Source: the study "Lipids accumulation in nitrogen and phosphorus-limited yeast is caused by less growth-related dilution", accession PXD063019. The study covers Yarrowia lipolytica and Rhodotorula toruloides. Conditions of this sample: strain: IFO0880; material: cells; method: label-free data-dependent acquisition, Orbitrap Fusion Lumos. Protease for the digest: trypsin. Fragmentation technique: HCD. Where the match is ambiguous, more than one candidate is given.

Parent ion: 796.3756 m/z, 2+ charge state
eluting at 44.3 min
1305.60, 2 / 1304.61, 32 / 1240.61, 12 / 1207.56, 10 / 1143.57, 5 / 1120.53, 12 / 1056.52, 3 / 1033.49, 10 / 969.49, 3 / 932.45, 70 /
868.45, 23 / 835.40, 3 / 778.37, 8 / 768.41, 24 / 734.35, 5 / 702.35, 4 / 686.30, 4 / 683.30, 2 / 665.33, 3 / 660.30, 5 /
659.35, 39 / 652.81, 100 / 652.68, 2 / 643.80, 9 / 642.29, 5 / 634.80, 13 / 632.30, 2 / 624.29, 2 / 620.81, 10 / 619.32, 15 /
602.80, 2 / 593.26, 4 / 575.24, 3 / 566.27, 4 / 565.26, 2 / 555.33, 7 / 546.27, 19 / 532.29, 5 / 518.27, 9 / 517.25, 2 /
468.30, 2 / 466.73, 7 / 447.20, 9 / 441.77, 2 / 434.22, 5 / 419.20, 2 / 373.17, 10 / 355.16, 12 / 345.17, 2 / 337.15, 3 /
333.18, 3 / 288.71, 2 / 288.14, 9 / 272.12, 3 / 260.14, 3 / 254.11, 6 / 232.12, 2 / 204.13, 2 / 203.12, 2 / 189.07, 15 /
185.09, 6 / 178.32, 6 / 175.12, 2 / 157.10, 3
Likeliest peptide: MGVPSSTPTDSPM(ox)LR (very high, 99%)
Formula: C65H110N18O24S2
Calculated mass: 1590.7382 Da
Precursor mass error: -1.0 ppm
Intensity explained: 67%
Bond coverage: 11 of 14
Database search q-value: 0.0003
Labelled peaks:
mz,ion
157.10,internal-GV
175.12,y1+
185.09,internal-PS
189.07,b2+
254.11,internal-PSS-H2O
260.14,a3+
272.12,internal-PSS
288.14,b3+
373.17,internal-PSST
466.73,y8++
517.25,y9++
532.29,y4+
555.33,y5-CH4SO+
619.32,y5+
620.81,y12-CH4SO++
642.29,b7-H2O+
643.80,y12-H2O++
652.81,y12++
660.30,b7+
702.35,y13++
734.35,y6+
835.40,y7+
868.45,y8-CH4SO+
932.45,y8+
969.49,y9-CH4SO+
1033.49,y9+
1120.53,y10+
1143.57,y11-CH4SO+
1207.56,y11+
1240.61,y12-CH4SO+
1304.61,y12+